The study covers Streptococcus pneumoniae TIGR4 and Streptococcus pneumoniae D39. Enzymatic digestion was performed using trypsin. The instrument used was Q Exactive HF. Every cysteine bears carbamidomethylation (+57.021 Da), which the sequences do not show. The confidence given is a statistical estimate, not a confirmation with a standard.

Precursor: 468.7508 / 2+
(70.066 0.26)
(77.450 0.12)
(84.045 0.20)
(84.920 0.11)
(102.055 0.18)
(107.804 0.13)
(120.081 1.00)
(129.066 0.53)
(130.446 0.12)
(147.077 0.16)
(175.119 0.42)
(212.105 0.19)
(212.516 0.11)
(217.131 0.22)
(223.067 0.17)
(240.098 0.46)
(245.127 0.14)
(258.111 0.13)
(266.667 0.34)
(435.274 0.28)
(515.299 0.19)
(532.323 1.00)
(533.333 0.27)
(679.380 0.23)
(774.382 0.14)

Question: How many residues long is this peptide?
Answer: It contains 7 residues.

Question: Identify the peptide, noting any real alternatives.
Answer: EQFPFIR [0.98]

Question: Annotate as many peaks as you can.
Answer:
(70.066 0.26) [imm. P]
(77.450 0.12) [unknown]
(84.045 0.20) [imm. E-H2O]
(84.920 0.11) [unknown]
(102.055 0.18) [a1]
(107.804 0.13) [unknown]
(120.081 1.00) [imm. F]
(129.066 0.53) [unknown]
(130.446 0.12) [unknown]
(147.077 0.16) [unknown]
(175.119 0.42) [y1]
(212.105 0.19) [unknown]
(212.516 0.11) [unknown]
(217.131 0.22) [unknown]
(223.067 0.17) [unknown]
(240.098 0.46) [b2-H2O]
(245.127 0.14) [internal FP]
(258.111 0.13) [b2]
(266.667 0.34) [y4²⁺]
(435.274 0.28) [y3]
(515.299 0.19) [y4-NH3]
(532.323 1.00) [y4]
(533.333 0.27) [unknown]
(679.380 0.23) [y5]
(774.382 0.14) [unknown]

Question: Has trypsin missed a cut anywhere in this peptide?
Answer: Zero missed sites.